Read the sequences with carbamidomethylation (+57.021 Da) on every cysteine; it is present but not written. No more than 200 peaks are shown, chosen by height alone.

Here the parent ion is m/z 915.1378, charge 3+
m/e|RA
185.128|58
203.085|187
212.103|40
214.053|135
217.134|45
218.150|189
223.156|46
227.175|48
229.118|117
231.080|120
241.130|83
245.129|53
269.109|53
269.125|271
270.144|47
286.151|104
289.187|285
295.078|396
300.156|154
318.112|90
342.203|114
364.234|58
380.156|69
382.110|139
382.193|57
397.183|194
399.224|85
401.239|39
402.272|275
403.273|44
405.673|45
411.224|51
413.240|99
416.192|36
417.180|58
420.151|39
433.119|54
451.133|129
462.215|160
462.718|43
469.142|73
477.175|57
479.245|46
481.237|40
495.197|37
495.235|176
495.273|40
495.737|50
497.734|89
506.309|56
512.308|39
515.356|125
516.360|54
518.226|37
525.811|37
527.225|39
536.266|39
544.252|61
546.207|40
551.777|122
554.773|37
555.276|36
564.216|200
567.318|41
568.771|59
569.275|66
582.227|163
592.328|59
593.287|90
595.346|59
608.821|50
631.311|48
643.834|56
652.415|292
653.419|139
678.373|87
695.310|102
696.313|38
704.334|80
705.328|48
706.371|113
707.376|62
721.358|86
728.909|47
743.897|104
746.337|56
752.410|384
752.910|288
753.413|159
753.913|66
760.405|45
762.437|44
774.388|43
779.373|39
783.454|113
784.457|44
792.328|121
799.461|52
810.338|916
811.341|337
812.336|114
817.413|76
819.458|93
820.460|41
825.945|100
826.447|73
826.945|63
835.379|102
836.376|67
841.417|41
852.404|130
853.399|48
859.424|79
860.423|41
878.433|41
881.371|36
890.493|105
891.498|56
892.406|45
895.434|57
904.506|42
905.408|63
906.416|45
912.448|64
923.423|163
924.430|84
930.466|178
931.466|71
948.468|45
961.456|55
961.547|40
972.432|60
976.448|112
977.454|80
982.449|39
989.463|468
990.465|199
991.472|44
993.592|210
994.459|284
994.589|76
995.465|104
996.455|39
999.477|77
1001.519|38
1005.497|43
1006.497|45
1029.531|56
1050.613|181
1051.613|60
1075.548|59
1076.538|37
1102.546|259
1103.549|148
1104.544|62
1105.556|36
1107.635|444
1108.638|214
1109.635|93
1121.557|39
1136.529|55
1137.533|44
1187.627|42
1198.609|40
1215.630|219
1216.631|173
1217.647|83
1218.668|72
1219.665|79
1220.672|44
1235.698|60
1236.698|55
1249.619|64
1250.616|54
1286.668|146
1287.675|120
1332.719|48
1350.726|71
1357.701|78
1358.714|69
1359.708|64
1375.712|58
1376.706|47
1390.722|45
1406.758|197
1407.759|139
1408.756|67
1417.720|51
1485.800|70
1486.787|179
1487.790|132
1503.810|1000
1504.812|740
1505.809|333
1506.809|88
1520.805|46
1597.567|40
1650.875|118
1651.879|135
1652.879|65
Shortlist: {"M(+15.99)M(+15.99)SSLLDLAVFPGNQGGPLMHIIAAK": 0.99}
Chemical formula: C121H199N31O35S3 | Calculated monoisotopic mass: 2742.3907 Da | Bond coverage: 21 of 25 | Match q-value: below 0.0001 | From protein: Serine hydroxymethyltransferase (glyA, A5FEF4)
Explained peaks:
  185.13 internal-LA
  212.10 internal-GGP
  217.13 internal-FP-CO
  218.15 y2
  227.18 internal-LL
  229.12 internal-LD
  231.08 b2-CH4SO
  245.13 internal-FP
  269.11 internal-MH
  269.13 internal-PGN
  289.19 y3
  295.08 b2
  300.16 internal-DLA
  318.11 b3-CH4SO
  342.20 internal-LLD
  364.23 internal-HII
  382.11 b3
  382.19 internal-LMH
  397.18 internal-PGNQ
  399.22 internal-DLAV
  401.24 internal-SSLL
  402.27 y4
  403.27 y4 iso1
  413.24 internal-LDLA
  416.19 internal-FPGN
  451.13 b4-H2O
  469.14 b4
  479.25 internal-PLMH
  495.27 internal-LMHI
  515.36 y5
  516.36 y5 iso1
  518.23 b5-CH4SO
  525.81 y10^2+
  564.22 b5-H2O
  582.23 b5
  592.33 internal-PLMHI
  631.31 b6-CH4SO
  652.42 y6
  653.42 y6 iso1
  695.31 b6
  696.31 b6 iso1
  743.90 y15-NH3^2+
  746.34 b7-CH4SO
  752.41 y15^2+
  752.91 y15^2+ iso1
  753.41 y15^2+ iso2
  753.91 y15^2+ iso3
  783.45 y7
  784.46 y7 iso1
  792.33 b7-H2O
  810.34 b7
  811.34 b7 iso1
  825.95 y16^2+
  826.45 y16^2+ iso1
  826.95 y16^2+ iso2
  859.42 b8-CH4SO
  860.42 b8-CH4SO iso1
  905.41 b8-H2O
  906.42 b8-H2O iso1
  923.42 b8
  924.43 b8 iso1
  930.47 b9-CH4SO
  931.47 b9-CH4SO iso1
  976.45 b9-H2O
  977.45 b9-H2O iso1
  993.59 y9
  994.46 b9
  994.59 y9 iso1
  995.47 b9 iso1
  1029.53 b10-CH4SO
  1050.61 y10
  1051.61 y10 iso1
  1107.64 y11
  1108.64 y11 iso1
  1109.64 y11 iso2
  1218.67 y12-NH3
  1219.67 y12-NH3 iso1
  1220.67 y12-NH3 iso2
  1235.70 y12
  1236.70 y12 iso1
  1332.72 y13-NH3
  1406.76 y14
  1407.76 y14 iso1
  1408.76 y14 iso2
  1486.79 y15-NH3
  1487.79 y15-NH3 iso1
  1503.81 y15
  1504.81 y15 iso1
  1505.81 y15 iso2
  1506.81 y15 iso3
  1650.88 y16
  1651.88 y16 iso1
  1652.88 y16 iso2

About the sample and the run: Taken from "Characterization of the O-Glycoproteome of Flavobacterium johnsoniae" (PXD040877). Organism(s): Flavobacterium johnsoniae UW101. Experimental condition: strain: UW101; extract: SDS-PAGE gel bands, trypsin digest. The proteins had been digested by trypsin. Measurements were performed with Orbitrap Fusion Lumos as the instrument.